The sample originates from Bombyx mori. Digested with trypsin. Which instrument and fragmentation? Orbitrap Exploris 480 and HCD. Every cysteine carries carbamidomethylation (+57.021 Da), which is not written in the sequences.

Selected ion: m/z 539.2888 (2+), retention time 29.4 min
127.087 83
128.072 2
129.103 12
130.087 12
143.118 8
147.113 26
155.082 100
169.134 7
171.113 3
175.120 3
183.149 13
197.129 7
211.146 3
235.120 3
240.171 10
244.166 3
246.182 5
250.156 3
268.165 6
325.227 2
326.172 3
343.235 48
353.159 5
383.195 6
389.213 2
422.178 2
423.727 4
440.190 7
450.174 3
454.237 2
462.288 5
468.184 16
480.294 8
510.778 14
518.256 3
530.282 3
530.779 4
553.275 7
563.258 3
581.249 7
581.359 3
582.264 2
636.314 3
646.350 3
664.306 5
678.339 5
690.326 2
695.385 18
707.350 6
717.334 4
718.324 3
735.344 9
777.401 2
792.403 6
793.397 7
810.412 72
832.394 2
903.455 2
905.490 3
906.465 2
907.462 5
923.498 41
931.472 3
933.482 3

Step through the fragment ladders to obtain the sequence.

Given a precursor m/z of 539.2888 and a charge of 2+, the neutral mass equals 1076.563 Da.

y series from the C-terminal end, starting value H2O + H+ (19.018):
y1 147.113: +128.095 = K
y2 246.182: +99.069 = V
y3 343.235: +97.053 = P
y4 480.294: +137.059 = H
y6 695.385: +215.091 = a mass that would fit N + T, or Q + S
y7 810.412: +115.027 = D
y8 923.498: +113.086 = L/I
From the last y ion up to MH+: 154.07 = a mass that would fit G + P

b series, reading in from the N-terminus, initial value a proton (1.007):
b2 155.082: +154.075 = a mass that would fit G + P
b3 268.165: +113.083 = L/I
b4 383.195: +115.030 = D
b? 735.344: +352.149 = a gap (residues unknown)
b? 832.394: +97.050 = P
b? 931.472: +99.078 = V
How far from the last b ion to MH+ minus water? 128.09 = K

What the steps support is {154.075}LD{215.091}HPVK; they leave the rest open. L stands for leucine or isoleucine, which have the same mass.

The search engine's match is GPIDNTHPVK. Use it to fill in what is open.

- GP: calculated 154.074, observed 154.075
- NT: calculated 215.091, observed 215.091
Whole peptide: calculated 1076.561 Da, measured 1076.563.

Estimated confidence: 0.99
Peaks accounted for: [(147.113, "y1"), (246.182, "y2"), (343.235, "y3"), (480.294, "y4"), (695.385, "y6"), (810.412, "y7"), (923.498, "y8"), (510.778, "y9²⁺"), (155.082, "b2"), (268.165, "b3"), (383.195, "b4"), (735.344, "b7"), (832.394, "b8"), (931.472, "b9"), (129.103, "y1-H2O"), (130.087, "y1-NH3"), (325.227, "y3-H2O"), (792.403, "y7-H2O"), (905.490, "y8-H2O"), (906.465, "y8-NH3"), (250.156, "b3-H2O"), (717.334, "b7-H2O"), (718.324, "b7-NH3"), (127.087, "a2"), (240.171, "a3"), (707.350, "a7"), (530.282, "p-H2O²⁺"), (530.779, "p-NH3²⁺"), (169.134, "internal PV-CO"), (183.149, "internal PI-CO"), (197.129, "internal PV"), (211.146, "internal PI"), (235.120, "internal HP"), (326.172, "internal PID"), (353.159, "internal NTH"), (468.184, "internal DNTH")]